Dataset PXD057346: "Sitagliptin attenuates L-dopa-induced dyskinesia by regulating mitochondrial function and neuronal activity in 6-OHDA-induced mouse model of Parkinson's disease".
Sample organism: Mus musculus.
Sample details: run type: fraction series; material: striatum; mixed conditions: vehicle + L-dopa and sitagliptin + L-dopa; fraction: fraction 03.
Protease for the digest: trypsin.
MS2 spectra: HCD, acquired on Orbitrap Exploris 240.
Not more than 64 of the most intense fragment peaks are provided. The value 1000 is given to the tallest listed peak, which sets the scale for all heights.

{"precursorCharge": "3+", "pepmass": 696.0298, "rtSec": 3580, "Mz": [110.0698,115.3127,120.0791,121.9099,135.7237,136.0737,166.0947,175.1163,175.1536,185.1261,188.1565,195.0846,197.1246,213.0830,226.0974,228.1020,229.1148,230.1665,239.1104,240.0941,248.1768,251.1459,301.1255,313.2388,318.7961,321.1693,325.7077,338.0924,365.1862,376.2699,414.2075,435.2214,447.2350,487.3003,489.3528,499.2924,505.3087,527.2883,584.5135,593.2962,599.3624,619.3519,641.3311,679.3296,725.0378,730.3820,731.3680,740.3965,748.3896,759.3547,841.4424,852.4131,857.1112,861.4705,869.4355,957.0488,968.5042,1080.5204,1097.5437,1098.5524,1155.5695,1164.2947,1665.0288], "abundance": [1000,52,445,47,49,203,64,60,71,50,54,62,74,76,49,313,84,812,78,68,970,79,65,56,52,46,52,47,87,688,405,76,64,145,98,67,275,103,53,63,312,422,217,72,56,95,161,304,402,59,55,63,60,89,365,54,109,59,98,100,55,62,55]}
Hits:
  IYHLNVEVEQIENEK[TMT6plex], probability 0.99
Chemical formula: C90[13C]4H149N22[15N]O30
Theoretical neutral mass: 2085.0945 Da
Mass error: -12.9 ppm
Matched intensity: 63%
Cleavages seen: 12 of 14
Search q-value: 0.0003
Source protein: Guanylate cyclase soluble subunit alpha-2 (Gucy1a2, F8VQK3)
Species: Mus musculus
Identified fragments:
110.07 → immonium H
230.17 → intact tag
376.27 → y1
619.35 → y3
414.21 → b3
748.39 → y4
869.44 → b7
740.40 → b6
505.31 → y2
641.33 → b5
136.07 → immonium Y
731.37 → y4-NH3
487.30 → y2-H2O
968.50 → b8
527.29 → b4
1098.55 → b9 isotope
1097.54 → b9
730.38 → y4-H2O
861.47 → y5
365.19 → internal HLN
229.11 → internal VE
251.15 → internal HL
435.22 → b7++
499.29 → a4
301.13 → internal YH
852.41 → b7-NH3
1080.52 → b9-NH3
841.44 → a7
321.17 → b5++